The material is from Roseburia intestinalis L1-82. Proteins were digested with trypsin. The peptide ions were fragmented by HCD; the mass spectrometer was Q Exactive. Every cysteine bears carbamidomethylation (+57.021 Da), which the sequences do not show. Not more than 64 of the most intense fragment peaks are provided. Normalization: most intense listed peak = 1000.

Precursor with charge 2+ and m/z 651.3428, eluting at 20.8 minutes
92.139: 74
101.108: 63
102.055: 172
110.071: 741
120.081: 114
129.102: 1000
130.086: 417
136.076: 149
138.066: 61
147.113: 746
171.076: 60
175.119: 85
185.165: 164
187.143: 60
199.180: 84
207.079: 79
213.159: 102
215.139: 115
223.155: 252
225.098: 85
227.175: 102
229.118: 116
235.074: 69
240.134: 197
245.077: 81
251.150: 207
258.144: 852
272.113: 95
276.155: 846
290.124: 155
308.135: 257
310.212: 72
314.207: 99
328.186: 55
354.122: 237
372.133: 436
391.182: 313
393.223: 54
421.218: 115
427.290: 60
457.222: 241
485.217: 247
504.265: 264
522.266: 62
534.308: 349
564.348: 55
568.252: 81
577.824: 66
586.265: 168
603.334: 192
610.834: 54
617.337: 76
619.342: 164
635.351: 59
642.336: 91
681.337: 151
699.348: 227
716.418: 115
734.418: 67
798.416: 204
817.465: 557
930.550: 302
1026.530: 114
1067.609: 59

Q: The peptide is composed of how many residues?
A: Residues: 11.

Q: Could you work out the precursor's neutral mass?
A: Neutral mass = 2 × (m/z − 1.00728) = 1300.671 Da.

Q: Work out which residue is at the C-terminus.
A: Lysine, written K.

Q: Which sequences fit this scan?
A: M[+15.9949]SHITIVLDEK
Reliability: 0.99

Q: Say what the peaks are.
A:
101.108	imm(K)
102.055	imm(E)
110.071	imm(H)
129.102	y1-H2O
130.086	y1-NH3
147.113	y1
171.076	b2-CH4SO
185.165	internal-IV-CO
187.143	internal-IT-CO
207.079	a2
213.159	internal-IV
215.139	internal-IT
223.155	internal-HI-CO
225.098	internal-SH
229.118	internal-LD
235.074	b2
245.077	internal-DE
251.150	internal-HI
258.144	y2-H2O
276.155	y2
308.135	b3-CH4SO
314.207	internal-TIV
328.186	internal-VLD
354.122	b3-H2O
372.133	b3
391.182	y3
421.218	b4-CH4SO
427.290	internal-ITIV
457.222	a4
485.217	b4
504.265	y4
522.266	b5-CH4SO
534.308	y9^2
568.252	b5-H2O
577.824	y10^2
586.265	b5
603.334	y5
619.342	parent-CH4SO^2
635.351	b6-CH4SO
642.336	parent-H2O^2
681.337	b6-H2O
699.348	b6
716.418	y6
734.418	b7-CH4SO
798.416	b7
817.465	y7
930.550	y8
1026.530	b9
1067.609	y9